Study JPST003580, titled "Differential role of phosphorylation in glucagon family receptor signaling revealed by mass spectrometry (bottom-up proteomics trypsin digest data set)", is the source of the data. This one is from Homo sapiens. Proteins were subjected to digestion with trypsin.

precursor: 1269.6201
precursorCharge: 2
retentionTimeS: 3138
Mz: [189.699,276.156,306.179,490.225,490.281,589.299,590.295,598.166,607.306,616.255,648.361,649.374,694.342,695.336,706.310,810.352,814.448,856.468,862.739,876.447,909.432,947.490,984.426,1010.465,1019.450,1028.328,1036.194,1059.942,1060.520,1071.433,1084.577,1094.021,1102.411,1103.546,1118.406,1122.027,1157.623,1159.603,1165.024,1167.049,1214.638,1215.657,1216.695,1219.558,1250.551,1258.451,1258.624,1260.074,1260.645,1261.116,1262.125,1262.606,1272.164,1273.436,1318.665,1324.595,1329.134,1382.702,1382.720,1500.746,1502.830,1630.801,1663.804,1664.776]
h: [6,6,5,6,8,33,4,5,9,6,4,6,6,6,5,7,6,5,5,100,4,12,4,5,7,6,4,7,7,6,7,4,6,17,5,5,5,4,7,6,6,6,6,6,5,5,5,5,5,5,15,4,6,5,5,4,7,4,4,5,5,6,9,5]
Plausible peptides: {"[+57.0215]-YLSSVSSQETQGGPLAPMTGTIEK": "85%"}
Modified residues: carbamidomethylation on the N-terminus
Monoisotopic mass: 2537.2319 Da
Share of listed intensity explained: 46%
Backbone bonds with an ion: 12 of 23
Measured neutral mass: 2537.226 Da
Assignments: {"y8": 876.447, "b5-H2O": 589.299, "y9": 947.490, "b5": 607.306, "y4": 490.281, "b4-H2O": 490.225, "y12": 1214.638, "y2": 276.156, "b6": 694.342, "y15": 1500.746, "precursor-NH3++": 1261.116, "a2": 306.179, "y11": 1157.623, "b11-NH3": 1250.551, "b8": 909.432, "y23++": 1159.603, "y22-H2O++": 1094.021, "y6": 648.361, "b12": 1324.595, "y14-NH3": 1382.702}